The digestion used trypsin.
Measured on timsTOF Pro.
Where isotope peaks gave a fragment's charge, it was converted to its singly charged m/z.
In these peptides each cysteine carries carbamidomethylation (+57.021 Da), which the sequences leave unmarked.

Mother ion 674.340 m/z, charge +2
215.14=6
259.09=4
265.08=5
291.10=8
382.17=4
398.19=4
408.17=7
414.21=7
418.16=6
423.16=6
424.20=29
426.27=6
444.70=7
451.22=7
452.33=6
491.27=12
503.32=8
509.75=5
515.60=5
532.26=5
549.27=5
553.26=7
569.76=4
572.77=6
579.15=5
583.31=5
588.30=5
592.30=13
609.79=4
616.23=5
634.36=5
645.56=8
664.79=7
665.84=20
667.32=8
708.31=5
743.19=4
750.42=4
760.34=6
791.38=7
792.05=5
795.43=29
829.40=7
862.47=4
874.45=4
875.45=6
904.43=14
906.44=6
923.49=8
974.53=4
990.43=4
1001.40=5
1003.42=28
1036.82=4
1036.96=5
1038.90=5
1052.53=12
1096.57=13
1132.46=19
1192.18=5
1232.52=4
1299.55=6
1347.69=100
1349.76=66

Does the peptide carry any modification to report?
Yes. Mods: cyclisation to pyroglutamate on the N-terminus.

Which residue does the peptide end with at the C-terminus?
The residue is lysine (K).

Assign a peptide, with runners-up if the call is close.
- [Gln->pyro-Glu]-QALEQYEEVKK, probability 99%

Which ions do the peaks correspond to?
408.17 [b4-NH3]; 503.32 [y4]; 553.26 [b5]; 583.31 [y9 2+]; 665.84 [precursor-NH3 2+]; 795.43 [y6]; 906.44 [y7-NH3]; 923.49 [y7]; 1052.53 [y8]; 1347.69 [precursor]

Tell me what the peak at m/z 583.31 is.
m/z 583.31 is assigned as y9 2+, that is, the last 9 residues (LEQYEEVKK), charge 2+.